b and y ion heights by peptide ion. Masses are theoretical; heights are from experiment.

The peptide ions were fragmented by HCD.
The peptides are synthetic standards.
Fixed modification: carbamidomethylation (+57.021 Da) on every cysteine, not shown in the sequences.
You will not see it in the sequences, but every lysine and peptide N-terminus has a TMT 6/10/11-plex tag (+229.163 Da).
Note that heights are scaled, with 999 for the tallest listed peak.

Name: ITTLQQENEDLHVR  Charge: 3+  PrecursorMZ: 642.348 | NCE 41
pic 1139.544 intensité 40 y9
pic 1011.485 intensité 80 y8
pic 914.551 intensité 20 b6
pic 882.443 intensité 150 y7
pic 786.492 intensité 170 b5
pic 768.400 intensité 80 y6
pic 658.434 intensité 370 b4
pic 639.357 intensité 150 y5
pic 545.350 intensité 999 b3
pic 524.330 intensité 450 y4
pic 444.302 intensité 370 b2
pic 411.246 intensité 180 y3
pic 343.254 intensité 280 b1
pic 274.187 intensité 160 y2
pic 262.669 intensité 20 y4^2
pic 206.127 intensité 60 y3^2
pic 175.119 intensité 280 y1

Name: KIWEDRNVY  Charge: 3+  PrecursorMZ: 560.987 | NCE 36
pic 1094.526 intensité 380 y8
pic 981.442 intensité 440 y7
pic 795.363 intensité 220 y6
pic 750.440 intensité 80 b8^2
pic 666.321 intensité 420 y5
pic 643.885 intensité 70 b6^2
pic 587.428 intensité 90 b1
pic 565.834 intensité 999 b5^2
pic 551.294 intensité 589 y4
pic 508.321 intensité 619 b4^2
pic 443.799 intensité 290 b3^2
pic 350.760 intensité 250 b2^2
pic 294.218 intensité 280 b1^2
pic 182.081 intensité 320 y1

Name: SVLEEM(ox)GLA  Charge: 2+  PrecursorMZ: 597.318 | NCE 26
pic 991.497 intensité 999 b7
pic 934.475 intensité 180 b6
pic 787.440 intensité 310 b5
pic 658.397 intensité 290 b4
pic 529.355 intensité 260 b3
pic 416.271 intensité 70 b2
pic 407.196 intensité 20 y4
pic 260.160 intensité 40 y3
pic 203.139 intensité 70 y2

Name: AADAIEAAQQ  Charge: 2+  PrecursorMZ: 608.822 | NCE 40
pic 942.509 intensité 50 b8
pic 871.472 intensité 200 b7
pic 800.435 intensité 529 b6
pic 671.393 intensité 599 b5
pic 558.308 intensité 999 b4
pic 487.271 intensité 599 b3
pic 372.244 intensité 60 b2
pic 301.207 intensité 110 b1
pic 275.135 intensité 30 y2
pic 147.076 intensité 300 y1

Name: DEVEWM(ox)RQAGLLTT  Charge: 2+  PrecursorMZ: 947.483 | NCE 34
pic 1673.852 intensité 200 b12
pic 1549.768 intensité 20 y13
pic 1420.725 intensité 20 y12
pic 1321.657 intensité 30 y11
pic 1192.614 intensité 40 y10
pic 1035.465 intensité 50 b6
pic 1006.535 intensité 20 y9
pic 888.430 intensité 460 b5
pic 887.953 intensité 180 b13^2
pic 859.500 intensité 140 y8
pic 837.430 intensité 250 b12^2
pic 780.888 intensité 290 b11^2
pic 724.346 intensité 150 b10^2
pic 702.351 intensité 999 b4
pic 695.835 intensité 50 b9^2
pic 661.332 intensité 20 y11^2
pic 660.316 intensité 50 b8^2
pic 596.287 intensité 100 b7^2
pic 573.308 intensité 589 b3
pic 504.303 intensité 10 y5
pic 474.240 intensité 999 b2
pic 345.197 intensité 979 b1
pic 334.197 intensité 30 y3
pic 221.113 intensité 260 y2
pic 120.066 intensité 60 y1

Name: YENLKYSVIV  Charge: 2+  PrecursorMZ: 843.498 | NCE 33
pic 1293.762 intensité 30 y9
pic 1269.724 intensité 10 b6
pic 1164.719 intensité 30 y8
pic 1106.661 intensité 20 b5
pic 1050.676 intensité 20 y7
pic 937.592 intensité 50 y6
pic 784.958 intensité 709 b9^2
pic 749.403 intensité 60 b4
pic 728.416 intensité 999 b8^2
pic 678.882 intensité 719 b7^2
pic 636.319 intensité 70 b3
pic 635.366 intensité 240 b6^2
pic 553.834 intensité 200 b5^2
pic 522.276 intensité 110 b2
pic 393.234 intensité 110 b1
pic 231.170 intensité 60 y2